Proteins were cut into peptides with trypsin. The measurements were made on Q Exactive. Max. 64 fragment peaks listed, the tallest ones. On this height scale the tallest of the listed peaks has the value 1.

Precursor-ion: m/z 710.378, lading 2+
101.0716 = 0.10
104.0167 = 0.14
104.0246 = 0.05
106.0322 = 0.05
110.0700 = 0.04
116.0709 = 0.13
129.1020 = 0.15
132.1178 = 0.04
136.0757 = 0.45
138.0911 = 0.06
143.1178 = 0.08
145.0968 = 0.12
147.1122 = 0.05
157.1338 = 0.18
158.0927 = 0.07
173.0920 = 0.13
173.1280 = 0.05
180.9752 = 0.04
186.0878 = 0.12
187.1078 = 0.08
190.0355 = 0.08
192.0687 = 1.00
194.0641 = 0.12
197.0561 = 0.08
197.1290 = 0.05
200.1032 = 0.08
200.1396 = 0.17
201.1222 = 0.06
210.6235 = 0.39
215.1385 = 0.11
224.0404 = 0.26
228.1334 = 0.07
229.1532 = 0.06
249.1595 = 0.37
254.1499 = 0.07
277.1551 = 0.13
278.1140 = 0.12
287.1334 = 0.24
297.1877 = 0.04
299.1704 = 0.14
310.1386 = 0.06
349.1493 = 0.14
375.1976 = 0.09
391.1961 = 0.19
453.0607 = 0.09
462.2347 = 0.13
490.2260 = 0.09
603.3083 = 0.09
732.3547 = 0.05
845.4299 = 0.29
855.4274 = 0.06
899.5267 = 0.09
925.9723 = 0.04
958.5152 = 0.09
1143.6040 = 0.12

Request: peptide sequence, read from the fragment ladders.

At charge 2+, a precursor m/z of 710.378 gives a neutral mass of 1418.741 Da.

Starting from water plus a proton (19.018), the y series reads from the C-terminus:
y1 147.1122: +128.0944 = K
y3 375.1976: +228.0854 = a gap (could be M + P, or N + N, in either order)
y4 490.2260: +115.0284 = D
y5 603.3083: +113.0823 = L/I
y6 732.3547: +129.0464 = E
y7 845.4299: +113.0752 = L/I
y8 958.5152: +113.0853 = L/I
y10 1143.6040: +185.0888 = a gap (could be A + N, or G + Q, in either order)
Final y -> MH+: 276.14 = a gap (could be L/I + Y, in either order)

b series, N-terminal end first, starting from the mass of a proton (1.007):
b2 277.1551: +276.1478 = a gap (could be L/I + Y, in either order)
b3 391.1961: +114.0410 = N
b4 462.2347: +71.0386 = A

Result: (276.1478 Da)NALLELD(228.0854 Da)K, incomplete where a mass is shown. Read L as L or I.

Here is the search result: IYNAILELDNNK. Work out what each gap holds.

IY weighs 276.147, for the gap of 276.1478.
NN weighs 228.086, for the gap of 228.0854.
Whole peptide: calculated 1418.741 Da, measured 1418.741.

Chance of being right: 0.99
Fragment annotation: 136.0757: imm(Y); 249.1595: a2; 845.4299: y7; 391.1961: b3; 129.1020: y1-H2O; 299.1704: internal NAI; 349.1493: internal YNA; 462.2347: b4; 277.1551: b2; 1143.6040: y10; 958.5152: y8; 603.3083: y5; 375.1976: y3; 490.2260: y4; 732.3547: y6; 147.1122: y1